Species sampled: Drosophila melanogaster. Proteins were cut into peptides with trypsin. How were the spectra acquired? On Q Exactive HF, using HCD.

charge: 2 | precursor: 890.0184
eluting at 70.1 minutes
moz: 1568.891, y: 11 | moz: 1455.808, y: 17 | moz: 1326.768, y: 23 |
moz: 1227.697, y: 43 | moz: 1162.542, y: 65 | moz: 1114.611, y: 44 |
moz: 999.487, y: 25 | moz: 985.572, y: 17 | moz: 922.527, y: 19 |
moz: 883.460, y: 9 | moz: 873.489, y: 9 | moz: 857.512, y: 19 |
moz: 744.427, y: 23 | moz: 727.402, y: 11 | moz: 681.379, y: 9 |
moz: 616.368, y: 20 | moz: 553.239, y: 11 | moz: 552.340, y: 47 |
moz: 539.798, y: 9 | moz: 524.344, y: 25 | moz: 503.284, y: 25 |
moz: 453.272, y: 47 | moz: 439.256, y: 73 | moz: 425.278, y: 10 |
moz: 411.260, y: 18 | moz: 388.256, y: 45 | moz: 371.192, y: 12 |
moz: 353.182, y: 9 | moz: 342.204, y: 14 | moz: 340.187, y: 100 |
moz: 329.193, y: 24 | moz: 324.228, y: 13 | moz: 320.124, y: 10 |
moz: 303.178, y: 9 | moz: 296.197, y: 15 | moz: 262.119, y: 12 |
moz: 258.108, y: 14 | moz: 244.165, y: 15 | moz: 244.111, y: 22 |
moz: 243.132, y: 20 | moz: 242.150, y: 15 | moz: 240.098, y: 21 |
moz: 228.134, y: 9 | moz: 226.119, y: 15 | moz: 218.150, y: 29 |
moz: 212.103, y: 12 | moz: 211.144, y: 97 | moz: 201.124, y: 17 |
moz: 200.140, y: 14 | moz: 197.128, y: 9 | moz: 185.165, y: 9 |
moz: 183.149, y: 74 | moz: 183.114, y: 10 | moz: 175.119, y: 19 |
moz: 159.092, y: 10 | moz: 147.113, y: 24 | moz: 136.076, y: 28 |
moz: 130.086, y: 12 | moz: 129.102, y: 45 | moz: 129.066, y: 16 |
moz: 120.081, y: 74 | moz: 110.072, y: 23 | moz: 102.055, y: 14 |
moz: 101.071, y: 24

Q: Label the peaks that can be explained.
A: 147.113 y1 +K, 218.150 y2 +A, 388.256 y4 +GL, 503.284 y5 +D, 616.368 y6 +I, 744.427 y7 +Q, 857.512 y8 +I, 985.572 y9 +Q, 1114.611 y10 +E, 1227.697 y11 +I, 1326.768 y12 +V, 1455.808 y13 +E, 1568.891 y14 +L, 211.144 b2 +IP, 324.228 b3 +L, 453.272 b4 +E, 552.340 b5 +V, 922.527 b8 +IEQ, 129.102 y1-H2O, 130.086 y1-NH3, 200.140 y2-H2O, 201.124 y2-NH3, 727.402 y7-NH3, 183.149 a2, 425.278 a4, 524.344 a5, 240.098 internal EQ-H2O, 242.150 internal QI, 243.132 internal LE, 258.108 internal EQ, 340.187 internal PLE, 342.204 internal LEV, 353.182 internal IEQ-H2O, 371.192 internal IEQ, 439.256 internal PLEV, 681.379 internal PLEVIE, 101.071 imm. Q, 102.055 imm. E

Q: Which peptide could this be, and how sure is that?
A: IPLEVIEQIQIDGLAK (confident)

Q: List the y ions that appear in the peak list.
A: y1, y2, y4, y5, y6, y7, y8, y9, y10, y11, y12, y13 and y14.

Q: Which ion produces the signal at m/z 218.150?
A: The peak at m/z 218.150 is the ion y2, which here means the last 2 residues (AK), charge 1+.

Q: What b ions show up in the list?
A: b2, b3, b4, b5 and b8.

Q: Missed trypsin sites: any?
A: Zero.